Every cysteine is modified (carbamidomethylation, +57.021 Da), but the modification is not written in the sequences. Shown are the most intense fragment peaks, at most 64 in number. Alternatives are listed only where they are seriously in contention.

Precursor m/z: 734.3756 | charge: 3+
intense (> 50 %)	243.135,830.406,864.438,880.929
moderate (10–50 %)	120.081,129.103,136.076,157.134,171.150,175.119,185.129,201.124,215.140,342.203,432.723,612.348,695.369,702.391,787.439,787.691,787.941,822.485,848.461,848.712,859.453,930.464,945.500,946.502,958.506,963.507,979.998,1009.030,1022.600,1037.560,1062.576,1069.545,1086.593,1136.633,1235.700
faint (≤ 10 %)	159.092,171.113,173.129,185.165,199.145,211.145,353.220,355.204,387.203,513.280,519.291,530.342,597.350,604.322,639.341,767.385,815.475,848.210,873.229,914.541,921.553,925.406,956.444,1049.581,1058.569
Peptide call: LEVVTPEESMGDVIGDLNKR
Estimated probability: 0.50
Other possibilities: IEVVTPEESMGDVIGDLNKR (0.50)
These differ only by I and L, which have the same mass.
Precursor neutral mass: 2200.105 Da
Matched peaks, taking the likeliest candidate:
ion	m/z
y1	175.119
a2	215.140
b2	243.135
b3	342.203
y4	530.342
y6	702.391
y7	815.475
y15²⁺	830.406
y16²⁺	880.929
y8	914.541
y17²⁺	930.464
y18²⁺	979.998
y10	1086.593

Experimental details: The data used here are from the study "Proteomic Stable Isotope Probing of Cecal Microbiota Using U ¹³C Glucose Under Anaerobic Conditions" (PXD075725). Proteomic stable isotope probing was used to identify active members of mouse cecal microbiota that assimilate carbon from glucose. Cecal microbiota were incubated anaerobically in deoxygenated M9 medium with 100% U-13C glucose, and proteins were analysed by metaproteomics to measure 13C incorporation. Sample details: organism: mouse cecal microbiota; treatment: 100% U-13C glucose labelling; medium: deoxygenated M9 medium with 0.3 g/L sodium thioglycolate; setting: anaerobic incubation. Protein cleavage by trypsin. The fragmentation method was HCD, and the measurements were made on Orbitrap Fusion Lumos.